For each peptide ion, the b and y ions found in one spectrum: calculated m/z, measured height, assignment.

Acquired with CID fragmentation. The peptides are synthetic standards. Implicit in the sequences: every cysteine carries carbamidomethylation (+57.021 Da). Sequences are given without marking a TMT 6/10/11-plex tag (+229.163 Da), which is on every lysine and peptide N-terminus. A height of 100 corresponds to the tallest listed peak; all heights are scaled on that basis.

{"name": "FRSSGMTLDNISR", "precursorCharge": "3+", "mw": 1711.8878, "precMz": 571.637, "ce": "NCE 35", "mass": [175.1190, 188.1212, 245.1426, 262.1510, 267.1735, 310.6895, 354.2055, 359.1981, 375.2350, 377.2386, 382.7163, 409.7220, 448.2365, 475.2422, 489.2780, 498.7603, 503.7529, 547.2690, 555.3024, 590.7850, 604.3049, 612.8159, 620.3718, 668.8355, 669.8373, 707.4038, 717.3890, 726.3793, 764.4252, 769.8954, 818.4366, 895.4658, 949.4772, 996.5134, 1006.4986, 1093.5306, 1180.5626], "int": [11, 1, 2, 3, 4, 2, 5, 2, 5, 10, 11, 2, 11, 5, 54, 34, 4, 18, 37, 3, 22, 100, 5, 5, 53, 6, 13, 14, 2, 28, 12, 2, 2, 1, 2, 2, 1], "annotation": ["y1+", "y3++", "y4++", "y2+", "b2++", "b3++", "b4++", "y6++", "y3+", "b1+", "b5++", "y7++", "b6++", "y8++", "y4+", "b7++", "y9++", "y10++", "b8++", "y11++", "y5+", "b9++", "b3+", "y12++", "b10++", "b4+", "y6+", "b11++", "b5+", "b12++", "y7+", "b6+", "y8+", "b7+", "y9+", "y10+", "y11+"]}

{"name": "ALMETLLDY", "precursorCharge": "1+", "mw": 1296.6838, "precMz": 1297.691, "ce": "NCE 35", "mass": [414.2914, 545.3318, 674.3745, 775.4221, 888.5062, 1001.5903, 1116.6172], "int": [4, 6, 17, 25, 47, 53, 100], "annotation": ["b2+", "b3+", "b4+", "b5+", "b6+", "b7+", "b8+"]}

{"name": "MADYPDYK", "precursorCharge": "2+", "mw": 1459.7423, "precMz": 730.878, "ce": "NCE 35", "mass": [361.2107, 432.2478, 539.3391, 547.2748, 550.7767, 914.4821, 922.4178, 1029.5090, 1100.5461], "int": [5, 6, 4, 100, 6, 95, 2, 5, 5], "annotation": ["b1+", "b2+", "y2+", "b3+", "y7++", "y5+", "b6+", "y6+", "y7+"]}

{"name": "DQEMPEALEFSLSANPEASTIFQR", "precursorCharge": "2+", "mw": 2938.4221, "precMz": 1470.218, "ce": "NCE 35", "mass": [450.2459, 473.2557, 563.3300, 602.2983, 660.8307, 664.3777, 733.3388, 751.4097, 822.4468, 830.3915, 898.9443, 951.4894, 955.4863, 959.4341, 991.0049, 1030.4713, 1048.5422, 1055.5262, 1143.5553, 1162.5851, 1169.5729, 1233.6222, 1272.5979, 1298.1234, 1320.6543, 1419.6664, 1433.7383, 1506.6984, 1520.7704, 1619.7825, 1667.8387, 1706.8145, 1777.8516, 1796.8813, 1891.8945, 1909.9655, 1981.0026], "int": [3, 10, 5, 50, 1, 5, 72, 13, 34, 6, 2, 5, 3, 41, 3, 39, 100, 2, 44, 54, 6, 29, 62, 3, 66, 48, 31, 16, 38, 21, 61, 14, 12, 41, 55, 20, 31], "annotation": ["y3+", "b2+", "y4+", "b3+", "y12++", "y5+", "b4+", "y6+", "y7+", "b5+", "y16++", "y8+", "y17++", "b6+", "y18++", "b7+", "y9+", "y19++", "b8+", "y10+", "y21++", "y11+", "b9+", "y23++", "y12+", "b10+", "y13+", "b11+", "y14+", "b12+", "y15+", "b13+", "b14+", "y16+", "b15+", "y17+", "y18+"]}

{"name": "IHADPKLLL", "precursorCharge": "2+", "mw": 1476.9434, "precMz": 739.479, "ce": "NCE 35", "mass": [343.2543, 480.3132, 551.3503, 560.8476, 568.3555, 617.3896, 666.3773, 673.9316, 715.5280, 812.5807, 927.6076, 998.6448, 1135.7036], "int": [12, 8, 5, 8, 11, 16, 99, 36, 2, 100, 7, 9, 16], "annotation": ["b1+", "b2+", "b3+", "b6++", "y8++", "b7++", "b4+", "b8++", "y4+", "y5+", "y6+", "y7+", "y8+"]}

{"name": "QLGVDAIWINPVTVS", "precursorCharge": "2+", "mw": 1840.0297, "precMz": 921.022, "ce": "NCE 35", "mass": [502.2871, 616.3301, 627.4027, 742.4297, 813.4668, 926.5508, 1112.6301, 1225.7142, 1339.7572], "int": [25, 50, 8, 25, 42, 33, 17, 100, 58], "annotation": ["y5+", "y6+", "b4+", "b5+", "b6+", "b7+", "b8+", "b9+", "b10+"]}

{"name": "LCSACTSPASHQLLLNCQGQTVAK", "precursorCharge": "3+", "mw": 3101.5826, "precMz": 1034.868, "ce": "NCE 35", "mass": [343.2543, 376.2757, 447.3128, 546.3813, 590.3170, 617.8242, 647.4290, 701.3262, 730.9083, 765.3555, 775.4875, 787.4503, 821.8976, 832.5090, 851.4796, 878.4396, 920.0090, 922.4324, 934.9816, 960.5676, 963.5251, 992.0031, 999.0436, 1009.4644, 1047.5699, 1072.0184, 1091.0861, 1106.5172, 1120.5983, 1136.0477, 1141.6099, 1164.5585, 1177.5543, 1221.6251, 1228.5878, 1234.6411, 1257.1437, 1264.5863, 1279.1116, 1300.6598, 1328.6458, 1347.7252, 1364.1643, 1380.6750, 1401.6453, 1460.8093, 1529.7039, 1573.8933, 1642.7878, 1701.9519, 1755.8719, 1839.0109, 1868.9561], "int": [1, 14, 22, 9, 3, 1, 15, 10, 2, 68, 7, 1, 86, 31, 4, 100, 11, 5, 57, 18, 5, 52, 20, 31, 4, 7, 7, 1, 27, 27, 1, 14, 15, 2, 23, 51, 3, 16, 7, 2, 22, 32, 16, 2, 9, 18, 3, 9, 2, 4, 3, 1, 3], "annotation": ["b1+", "y1+", "y2+", "y3+", "b3+", "y9++", "y4+", "b11++", "y11++", "b12++", "y5+", "y12++", "b13++", "y6+", "y13++", "b14++", "y14++", "b6+", "b15++", "y7+", "y15++", "b16++", "y16++", "b7+", "y17++", "b17++", "y18++", "b8+", "y8+", "b18++", "y19++", "b19++", "b9+", "y20++", "b20++", "y9+", "y21++", "b10+", "b21++", "y22++", "b22++", "y10+", "b23++", "y23++", "b11+", "y11+", "b12+", "y12+", "b13+", "y13+", "b14+", "y14+", "b15+"]}

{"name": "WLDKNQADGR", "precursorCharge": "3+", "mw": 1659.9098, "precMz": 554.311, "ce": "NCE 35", "mass": [232.1404, 416.2495, 501.3128, 509.2856, 529.3336, 622.3636, 623.3411, 644.3605, 657.8821, 715.3956, 743.9064], "int": [19, 2, 2, 10, 2, 4, 3, 11, 4, 100, 4], "annotation": ["y2+", "b1+", "b4++", "y7++", "b2+", "b6++", "y9++", "b3+", "b7++", "b8++", "b9++"]}

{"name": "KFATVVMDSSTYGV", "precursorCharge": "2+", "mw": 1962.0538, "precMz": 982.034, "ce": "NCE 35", "mass": [439.2187, 526.2507, 587.4281, 618.3829, 675.8964, 719.4124, 728.3098, 734.4965, 762.9285, 805.5336, 813.4523, 859.3502, 894.9839, 906.5813, 923.4947, 958.4186, 1005.6497, 1104.7181, 1235.7587, 1350.7855, 1437.8176, 1524.8496], "int": [3, 2, 6, 14, 100, 34, 2, 2, 25, 11, 25, 11, 27, 9, 78, 5, 17, 23, 9, 12, 5, 3], "annotation": ["y4+", "y5+", "b1+", "b7++", "b8++", "b9++", "y7+", "b2+", "b10++", "b3+", "b11++", "y8+", "b12++", "b4+", "b13++", "y9+", "b5+", "b6+", "b7+", "b8+", "b9+", "b10+"]}

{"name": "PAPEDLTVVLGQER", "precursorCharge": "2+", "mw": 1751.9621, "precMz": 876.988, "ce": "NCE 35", "mass": [304.1616, 327.2230, 398.2601, 432.2201, 451.2587, 489.2416, 565.3142, 602.3256, 624.3555, 629.8355, 678.3619, 701.3940, 713.8804, 739.3824, 800.4625, 852.4664, 901.5101, 953.5141, 1014.5942, 1052.5825, 1129.6212, 1151.6510, 1258.6637, 1264.7350, 1321.7565, 1355.7166, 1426.7537, 1449.8151, 1578.8577], "int": [1, 2, 33, 2, 1, 22, 2, 12, 12, 2, 1, 14, 3, 96, 8, 13, 8, 12, 100, 22, 21, 23, 3, 19, 4, 62, 6, 2, 13], "annotation": ["y2+", "b1+", "b2+", "y3+", "y8++", "y4+", "y10++", "y5+", "b4+", "y11++", "y12++", "y6+", "y13++", "b5+", "y7+", "b6+", "y8+", "b7+", "y9+", "b8+", "y10+", "b9+", "y11+", "b10+", "b11+", "y12+", "y13+", "b12+", "b13+"]}

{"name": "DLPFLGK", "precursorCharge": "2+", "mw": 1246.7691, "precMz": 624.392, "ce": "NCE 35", "mass": [345.1971, 376.2757, 433.2972, 452.2969, 458.2812, 546.3813, 555.3340, 693.4497, 702.4024, 790.5024, 815.4865, 872.5079, 903.5865], "int": [65, 8, 31, 1, 52, 20, 6, 8, 12, 100, 17, 4, 26], "annotation": ["b1+", "y1+", "y2+", "y6++", "b2+", "y3+", "b3+", "y4+", "b4+", "y5+", "b5+", "b6+", "y6+"]}